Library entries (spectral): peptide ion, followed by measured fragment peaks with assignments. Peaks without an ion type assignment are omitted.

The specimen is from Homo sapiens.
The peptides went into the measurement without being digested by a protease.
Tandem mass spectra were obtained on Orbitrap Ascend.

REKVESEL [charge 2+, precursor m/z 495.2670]
132.102 0.02 "y1+"
243.134 0.05 "y2-H2O+"
286.152 0.02 "b2+"
414.247 0.02 "b3+"
485.320 0.03 "a4+"
513.315 0.04 "b4+"
614.363 0.04 "a5+"
624.348 0.03 "b5-H2O+"
642.358 0.14 "b5+"
701.396 0.03 "a6+"
711.380 0.07 "b6-H2O+"
729.390 0.08 "b6+"
830.438 0.09 "a7+"
840.423 0.08 "b7-H2O+"
858.433 0.22 "b7+"
989.527 1.00 "p+"
Estimated probability: 98%